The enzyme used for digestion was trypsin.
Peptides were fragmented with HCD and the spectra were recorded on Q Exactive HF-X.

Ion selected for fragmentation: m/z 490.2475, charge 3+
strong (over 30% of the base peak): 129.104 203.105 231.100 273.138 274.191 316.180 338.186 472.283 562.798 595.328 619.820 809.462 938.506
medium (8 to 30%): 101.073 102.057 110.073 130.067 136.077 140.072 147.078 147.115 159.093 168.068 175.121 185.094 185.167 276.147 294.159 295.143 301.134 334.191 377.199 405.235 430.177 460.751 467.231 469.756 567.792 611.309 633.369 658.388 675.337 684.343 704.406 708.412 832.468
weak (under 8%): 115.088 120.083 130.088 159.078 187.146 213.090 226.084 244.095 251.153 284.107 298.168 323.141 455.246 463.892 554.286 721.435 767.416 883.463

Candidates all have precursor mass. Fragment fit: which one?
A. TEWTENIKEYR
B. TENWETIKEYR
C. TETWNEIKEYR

Option B.

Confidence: high, 99%
Fragment assignments:
mz,ion
102.057,imm E
136.077,imm Y
159.093,imm W
175.121,y(1)
203.105,a(2)
213.090,b(2)-H2O
226.084,internal EN-H2O
231.100,b(2)
244.095,internal EN
273.138,internal NW-CO
298.168,y(4)++
301.134,internal NW
338.186,y(2)
405.235,y(6)++
430.177,internal ENW
460.751,y(7)-H2O++
467.231,y(3)
469.756,y(7)++
472.283,internal ETIK
554.286,y(8)-NH3++
562.798,y(8)++
595.328,y(4)
611.309,y(9)-NH3++
619.820,y(9)++
675.337,y(10)-H2O++
684.343,y(10)++
708.412,y(5)
809.462,y(6)
938.506,y(7)